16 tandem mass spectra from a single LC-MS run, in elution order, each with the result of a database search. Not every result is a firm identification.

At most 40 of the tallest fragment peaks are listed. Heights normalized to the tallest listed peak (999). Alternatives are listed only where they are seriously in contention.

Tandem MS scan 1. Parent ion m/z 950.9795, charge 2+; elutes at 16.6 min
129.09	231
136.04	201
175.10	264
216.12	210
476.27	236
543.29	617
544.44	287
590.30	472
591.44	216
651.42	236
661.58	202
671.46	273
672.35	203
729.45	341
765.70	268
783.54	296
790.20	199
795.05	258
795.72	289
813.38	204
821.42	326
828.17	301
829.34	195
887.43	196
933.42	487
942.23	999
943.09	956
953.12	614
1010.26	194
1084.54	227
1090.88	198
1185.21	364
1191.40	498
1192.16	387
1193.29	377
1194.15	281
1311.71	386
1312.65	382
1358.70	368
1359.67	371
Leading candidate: YGVRNPPEASASEPIASR (0.90)
Chemical formula: C81H129N25O28; Precursor error: +0.3 ppm; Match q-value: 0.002; Measured neutral mass: 1899.944 Da; Order taken from the database: Y1-R4, P6-S12, P14-S17
Interpreted peaks:
  175.10 y1
  476.27 b4
  543.29 y5
  544.44 y5 isotope
  590.30 b5
  591.44 b5 isotope
  672.35 y6
  813.38 y8-17
  942.23 precursor-18^2
  1311.71 y13
  1312.65 y13 isotope
  1358.70 b13
  1359.67 b13 isotope

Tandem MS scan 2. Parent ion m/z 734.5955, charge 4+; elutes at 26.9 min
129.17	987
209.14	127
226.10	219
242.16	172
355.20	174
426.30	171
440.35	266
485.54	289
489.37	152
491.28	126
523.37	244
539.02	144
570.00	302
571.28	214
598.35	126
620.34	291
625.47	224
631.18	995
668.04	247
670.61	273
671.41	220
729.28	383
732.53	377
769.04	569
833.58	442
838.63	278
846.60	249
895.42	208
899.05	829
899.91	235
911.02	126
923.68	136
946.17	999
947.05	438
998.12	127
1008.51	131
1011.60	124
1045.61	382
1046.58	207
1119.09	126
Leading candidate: no reliable match
Measured neutral mass: 2934.353 Da

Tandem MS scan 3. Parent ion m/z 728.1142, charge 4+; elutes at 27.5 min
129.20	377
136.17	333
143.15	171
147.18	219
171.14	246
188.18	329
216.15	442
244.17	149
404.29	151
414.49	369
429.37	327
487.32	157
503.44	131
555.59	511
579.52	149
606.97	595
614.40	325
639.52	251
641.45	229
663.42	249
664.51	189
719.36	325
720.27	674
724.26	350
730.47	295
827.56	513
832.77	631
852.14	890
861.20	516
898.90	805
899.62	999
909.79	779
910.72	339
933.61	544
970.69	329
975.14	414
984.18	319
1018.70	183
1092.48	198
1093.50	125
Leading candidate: NTSTVDKQDCPGPGPEKEQAPVQVSGIK (0.90)
Chemical formula: C122H201N35O45S; Precursor error: +1.4 ppm; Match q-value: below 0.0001; Measured neutral mass: 2908.428 Da; Order taken from the database: N1-T2, S3-Q8, P13-A20, V22-I27
Interpreted peaks:
  129.20 y1-18
  147.18 y1
  188.18 a2
  216.15 b2
  404.29 y4 or b4
  414.49 y8^2
  503.44 y5 or b5
  555.59 y16^3
  606.97 y18^3
  641.45 y19^3
  663.42 b13-18^2
  730.47 y7
  827.56 y8
  832.77 y16^2
  861.20 y17^2
  898.90 y26^3 or y9
  909.79 y18^2
  1018.70 y20^2
  1092.48 b10
  1093.50 b10 isotope

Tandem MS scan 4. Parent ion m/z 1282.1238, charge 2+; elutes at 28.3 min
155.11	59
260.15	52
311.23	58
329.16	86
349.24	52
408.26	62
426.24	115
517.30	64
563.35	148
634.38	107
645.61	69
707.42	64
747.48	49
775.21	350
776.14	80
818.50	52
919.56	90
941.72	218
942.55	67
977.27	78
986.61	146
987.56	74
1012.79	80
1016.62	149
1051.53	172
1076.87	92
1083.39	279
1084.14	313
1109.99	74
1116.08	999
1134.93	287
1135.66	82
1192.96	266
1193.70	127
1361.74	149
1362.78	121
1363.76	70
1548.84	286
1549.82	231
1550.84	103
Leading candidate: no confident match
Measured neutral mass: 2562.233 Da

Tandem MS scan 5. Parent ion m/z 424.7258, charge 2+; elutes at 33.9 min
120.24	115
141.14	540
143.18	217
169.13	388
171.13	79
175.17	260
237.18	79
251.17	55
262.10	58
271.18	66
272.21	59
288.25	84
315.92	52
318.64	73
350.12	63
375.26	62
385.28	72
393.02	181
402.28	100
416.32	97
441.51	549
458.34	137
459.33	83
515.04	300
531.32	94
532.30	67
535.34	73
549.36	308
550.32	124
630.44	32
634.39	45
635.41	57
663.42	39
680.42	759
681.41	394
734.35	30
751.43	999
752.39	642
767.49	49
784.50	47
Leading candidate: MSVGWLR (0.35); MSVGWIR (0.35)
Measured neutral mass: 847.437 Da
Interpreted peaks for the first candidate:
  175.17 y1
  271.18 y2-17
  288.25 y2
  315.92 y5^2
  375.26 b4
  531.32 y4
  630.44 y5

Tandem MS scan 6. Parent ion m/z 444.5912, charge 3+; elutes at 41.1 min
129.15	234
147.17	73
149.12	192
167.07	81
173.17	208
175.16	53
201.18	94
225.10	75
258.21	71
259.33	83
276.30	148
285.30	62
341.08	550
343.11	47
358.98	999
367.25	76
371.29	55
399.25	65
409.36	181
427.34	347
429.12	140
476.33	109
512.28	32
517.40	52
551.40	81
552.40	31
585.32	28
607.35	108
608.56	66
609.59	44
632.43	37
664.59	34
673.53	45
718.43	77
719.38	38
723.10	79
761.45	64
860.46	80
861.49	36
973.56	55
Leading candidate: IKELLQMSLEK (0.85)
Chemical formula: C59H106N14O18S; Precursor error: -0.9 ppm; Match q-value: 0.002; Measured neutral mass: 1330.752 Da; Order taken from the database: I1-Q6, S8-L9
Interpreted peaks:
  129.15 y1-18
  147.17 y1
  258.21 y2-18
  276.30 y2
  429.12 b7^2
  476.33 y4
  607.35 y5
  718.43 y6-17
  719.38 y6-17 isotope

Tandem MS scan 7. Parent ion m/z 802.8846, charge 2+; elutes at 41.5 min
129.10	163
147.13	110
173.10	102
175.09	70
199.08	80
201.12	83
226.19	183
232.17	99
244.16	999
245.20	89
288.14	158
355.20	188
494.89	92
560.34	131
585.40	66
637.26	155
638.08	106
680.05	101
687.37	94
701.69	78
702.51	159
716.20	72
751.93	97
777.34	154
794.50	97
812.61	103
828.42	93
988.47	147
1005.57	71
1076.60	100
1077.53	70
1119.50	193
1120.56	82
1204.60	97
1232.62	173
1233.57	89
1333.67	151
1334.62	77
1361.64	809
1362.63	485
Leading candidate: MDRGVSMPNMLEPK (0.99)
Chemical formula: C66H113N19O21S3; Precursor error: +1.6 ppm; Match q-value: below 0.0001; Measured neutral mass: 1603.755 Da; Order taken from the database: M1-D2, R3-M7, P8-N9
Interpreted peaks:
  129.10 y1-18
  147.13 y1
  226.19 y2-18
  244.16 y2
  355.20 y3-18
  494.89 b9^2
  560.34 b10^2
  680.05 y12^2
  777.34 b7
  828.42 y7
  988.47 b9
  1119.50 b10
  1120.56 b10 isotope
  1204.60 a11
  1232.62 b11
  1233.57 b11 isotope
  1333.67 a12
  1361.64 b12
  1362.63 b12 isotope

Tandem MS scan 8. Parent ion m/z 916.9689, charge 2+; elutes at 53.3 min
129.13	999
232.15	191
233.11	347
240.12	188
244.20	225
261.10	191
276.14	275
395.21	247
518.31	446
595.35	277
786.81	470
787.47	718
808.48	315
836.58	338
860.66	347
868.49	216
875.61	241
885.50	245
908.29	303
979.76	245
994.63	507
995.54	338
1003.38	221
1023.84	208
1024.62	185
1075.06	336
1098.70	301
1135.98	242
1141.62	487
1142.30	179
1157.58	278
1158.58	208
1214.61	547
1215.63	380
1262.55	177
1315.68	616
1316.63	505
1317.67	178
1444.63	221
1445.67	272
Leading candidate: IFKETGYWNVTVYGR (0.99)
Chemical formula: C87H125N21O23; Precursor error: -1.3 ppm; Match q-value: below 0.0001; Measured neutral mass: 1831.923 Da; Order taken from the database: N9-V10, T11-V12, G14-R15
Interpreted peaks:
  232.15 y2
  233.11 a2
  261.10 b2
  395.21 y3
  518.31 b4
  595.35 y5
  786.81 y13^2
  808.48 y7
  860.66 y14^2
  908.29 precursor-18^2
  994.63 y8
  995.54 y8 isotope
  1157.58 y9
  1158.58 y9 isotope
  1214.61 y10
  1215.63 y10 isotope
  1315.68 y11
  1316.63 y11 isotope
  1444.63 y12

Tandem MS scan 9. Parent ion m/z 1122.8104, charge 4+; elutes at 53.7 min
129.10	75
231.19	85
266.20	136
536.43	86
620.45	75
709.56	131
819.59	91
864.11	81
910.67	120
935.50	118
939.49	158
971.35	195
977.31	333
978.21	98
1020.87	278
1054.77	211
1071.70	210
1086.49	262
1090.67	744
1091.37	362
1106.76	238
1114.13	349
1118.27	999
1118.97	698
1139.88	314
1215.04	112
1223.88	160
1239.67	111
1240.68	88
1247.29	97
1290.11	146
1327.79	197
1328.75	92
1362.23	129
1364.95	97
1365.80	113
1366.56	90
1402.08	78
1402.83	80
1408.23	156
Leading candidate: unknown
Measured neutral mass: 4487.212 Da

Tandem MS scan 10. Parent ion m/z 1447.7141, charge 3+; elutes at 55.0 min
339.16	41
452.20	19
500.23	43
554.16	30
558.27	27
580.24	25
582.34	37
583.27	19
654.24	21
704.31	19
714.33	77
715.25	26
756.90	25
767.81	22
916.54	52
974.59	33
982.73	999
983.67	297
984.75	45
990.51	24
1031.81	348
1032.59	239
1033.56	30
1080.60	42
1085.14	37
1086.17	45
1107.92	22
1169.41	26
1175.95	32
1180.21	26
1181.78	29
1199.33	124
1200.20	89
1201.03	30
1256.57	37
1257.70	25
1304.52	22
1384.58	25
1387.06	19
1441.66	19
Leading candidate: none found
Measured neutral mass: 4340.120 Da

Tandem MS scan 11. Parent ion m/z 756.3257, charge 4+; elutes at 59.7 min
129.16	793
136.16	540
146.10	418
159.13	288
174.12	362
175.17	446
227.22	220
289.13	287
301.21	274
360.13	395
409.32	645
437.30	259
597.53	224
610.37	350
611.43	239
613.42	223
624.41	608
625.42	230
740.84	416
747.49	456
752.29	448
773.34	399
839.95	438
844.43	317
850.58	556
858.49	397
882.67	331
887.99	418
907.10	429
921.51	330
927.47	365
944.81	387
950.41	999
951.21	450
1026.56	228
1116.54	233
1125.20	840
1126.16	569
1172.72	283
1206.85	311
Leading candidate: no confident match
Measured neutral mass: 3021.274 Da

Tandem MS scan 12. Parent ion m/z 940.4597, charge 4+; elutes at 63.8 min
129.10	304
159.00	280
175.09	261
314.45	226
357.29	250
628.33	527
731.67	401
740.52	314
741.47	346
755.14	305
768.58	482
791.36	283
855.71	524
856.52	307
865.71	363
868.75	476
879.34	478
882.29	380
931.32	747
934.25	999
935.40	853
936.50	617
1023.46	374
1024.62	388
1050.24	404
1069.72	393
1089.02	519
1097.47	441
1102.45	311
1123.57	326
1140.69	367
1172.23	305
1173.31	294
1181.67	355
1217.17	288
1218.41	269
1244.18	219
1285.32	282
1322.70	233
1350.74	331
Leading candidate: no peptide assigned
Measured neutral mass: 3757.810 Da

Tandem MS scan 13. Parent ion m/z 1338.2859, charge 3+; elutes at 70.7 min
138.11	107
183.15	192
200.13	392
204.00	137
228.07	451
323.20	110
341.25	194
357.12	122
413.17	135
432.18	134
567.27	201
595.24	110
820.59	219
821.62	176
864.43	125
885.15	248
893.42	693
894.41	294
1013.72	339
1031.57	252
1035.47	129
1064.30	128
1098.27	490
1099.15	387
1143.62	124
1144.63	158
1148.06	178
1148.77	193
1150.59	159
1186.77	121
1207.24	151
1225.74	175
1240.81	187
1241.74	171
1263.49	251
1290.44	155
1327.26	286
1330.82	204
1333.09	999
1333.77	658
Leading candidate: QVINEGEEPENFFWVGIGAQKPYDDDAEYMKHTR (0.90)
Chemical formula: C179H258N46O58S; Precursor error: -0.4 ppm; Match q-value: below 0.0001; Measured neutral mass: 4011.836 Da; Order taken from the database: Q1-V2, N4-F13, W14-V15, G16-Q20, K21-D25, A27-K31, H32-R34
Interpreted peaks:
  200.13 a2
  228.07 b2
  323.20 b3-18
  341.25 b3
  413.17 y3
  567.27 b5-17
  885.15 y14^2
  1035.47 y8
  1098.27 y19^2
  1150.59 y9
  1240.81 y21^2

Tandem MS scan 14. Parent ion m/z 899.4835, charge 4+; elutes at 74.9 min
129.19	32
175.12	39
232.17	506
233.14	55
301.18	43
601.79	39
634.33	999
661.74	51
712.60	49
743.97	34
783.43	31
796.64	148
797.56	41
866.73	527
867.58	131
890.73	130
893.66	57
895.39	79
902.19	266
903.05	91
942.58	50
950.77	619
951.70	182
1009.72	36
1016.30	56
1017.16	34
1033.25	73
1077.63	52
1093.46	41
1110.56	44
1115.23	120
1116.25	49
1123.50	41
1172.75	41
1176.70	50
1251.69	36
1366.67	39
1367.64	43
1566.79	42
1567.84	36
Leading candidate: no reliable match
Measured neutral mass: 3593.905 Da

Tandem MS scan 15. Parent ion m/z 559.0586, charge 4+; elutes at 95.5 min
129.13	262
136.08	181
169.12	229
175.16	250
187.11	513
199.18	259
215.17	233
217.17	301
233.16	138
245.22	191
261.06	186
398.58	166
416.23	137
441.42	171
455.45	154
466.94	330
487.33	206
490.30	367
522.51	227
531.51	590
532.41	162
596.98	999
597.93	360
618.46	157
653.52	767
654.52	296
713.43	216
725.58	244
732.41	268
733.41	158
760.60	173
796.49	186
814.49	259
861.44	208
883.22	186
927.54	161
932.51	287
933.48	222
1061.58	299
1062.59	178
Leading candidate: TLKEIQTLLMEAENMALKR at M+1 (0.90)
Chemical formula: C96H170N26O30S2; Measured neutral mass: 2232.205 Da (M+1 peak); Order taken from the database: T1-L2, K3-Q6, L17-K18
Interpreted peaks:
  175.16 y1
  187.11 a2
  215.17 b2
  416.23 y3
  466.94 y8^2
  487.33 y4
  522.51 y9-18^2
  531.51 y9^2
  596.98 y10^2
  618.46 y5
  653.52 y11^2
  713.43 b6
  732.41 y6
  733.41 y6 isotope
  760.60 y13^2
  796.49 b7-18
  814.49 b7
  861.44 y7
  927.54 b8
  932.51 y8
  1061.58 y9
  1062.59 y9 isotope

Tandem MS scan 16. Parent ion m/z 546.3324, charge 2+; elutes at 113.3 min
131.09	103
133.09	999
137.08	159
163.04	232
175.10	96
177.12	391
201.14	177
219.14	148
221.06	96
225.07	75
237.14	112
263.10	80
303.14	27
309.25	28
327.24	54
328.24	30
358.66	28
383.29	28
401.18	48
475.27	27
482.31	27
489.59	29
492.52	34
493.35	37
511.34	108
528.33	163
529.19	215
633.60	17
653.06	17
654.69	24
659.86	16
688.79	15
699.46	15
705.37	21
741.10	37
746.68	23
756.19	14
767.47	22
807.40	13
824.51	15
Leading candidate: SLLSQLFKR (0.60)
Measured neutral mass: 1090.650 Da
Interpreted peaks:
  175.10 y1
  201.14 b2
  303.14 y2
  383.29 b4-18
  401.18 b4
  511.34 b5-18
  529.19 b5

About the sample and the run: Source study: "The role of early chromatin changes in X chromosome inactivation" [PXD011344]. The origin of the sample is Mus musculus. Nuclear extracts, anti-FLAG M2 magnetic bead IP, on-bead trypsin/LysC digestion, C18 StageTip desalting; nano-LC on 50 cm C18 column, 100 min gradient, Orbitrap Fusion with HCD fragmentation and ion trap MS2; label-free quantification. The sample: strain: TX1072 female embryonic stem cell line or derived clone; material: embryonic stem cell nuclear extract; extract: anti-FLAG immunoprecipitation, on-bead digest. Cleavage enzyme: trypsin. Instrument: Orbitrap Fusion; fragmentation: HCD. Fragment masses are of low resolution, good to about 0.5 m/z.